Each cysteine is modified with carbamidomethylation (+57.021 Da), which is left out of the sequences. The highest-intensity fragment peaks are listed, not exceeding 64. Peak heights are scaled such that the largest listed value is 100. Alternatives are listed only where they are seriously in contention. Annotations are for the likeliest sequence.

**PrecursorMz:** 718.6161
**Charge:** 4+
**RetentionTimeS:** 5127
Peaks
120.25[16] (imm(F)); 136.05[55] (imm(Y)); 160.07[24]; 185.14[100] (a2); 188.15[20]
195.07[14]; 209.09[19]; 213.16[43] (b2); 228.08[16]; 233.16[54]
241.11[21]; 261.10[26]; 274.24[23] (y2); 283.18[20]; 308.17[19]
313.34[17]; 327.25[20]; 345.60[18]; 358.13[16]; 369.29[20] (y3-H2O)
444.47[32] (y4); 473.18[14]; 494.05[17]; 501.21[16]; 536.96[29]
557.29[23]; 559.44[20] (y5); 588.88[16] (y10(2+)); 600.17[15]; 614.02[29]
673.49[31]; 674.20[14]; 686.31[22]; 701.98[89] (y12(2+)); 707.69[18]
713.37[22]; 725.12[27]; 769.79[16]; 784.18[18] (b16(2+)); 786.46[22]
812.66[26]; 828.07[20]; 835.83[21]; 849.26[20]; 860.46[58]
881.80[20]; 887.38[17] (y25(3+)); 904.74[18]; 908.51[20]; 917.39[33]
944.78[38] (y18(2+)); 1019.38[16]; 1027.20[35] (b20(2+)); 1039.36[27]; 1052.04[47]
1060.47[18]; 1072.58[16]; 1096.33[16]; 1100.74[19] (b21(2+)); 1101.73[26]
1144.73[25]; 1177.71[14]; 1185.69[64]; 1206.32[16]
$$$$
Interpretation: VIPGIYGHFAGGDANPEDNKFIDGLVR
Posterior probability: 0.99
Modified residues: none; Elemental formula: C130H195N35O39; Precursor error: +0.1 ppm; Intensity explained: 32%; Precursor neutral mass: 2870.435 Da

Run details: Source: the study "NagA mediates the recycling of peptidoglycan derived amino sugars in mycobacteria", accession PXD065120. This one is from Mycolicibacterium smegmatis. The sample: material: whole cells; medium: Middlebrook 7H9; time: mid-exponential phase (OD600 0.8); genotype: nagA deletion mutant. Digestion enzyme: trypsin. Data were collected on Orbitrap Fusion. Low-resolution MS/MS; allow 0.5 m/z on fragment masses.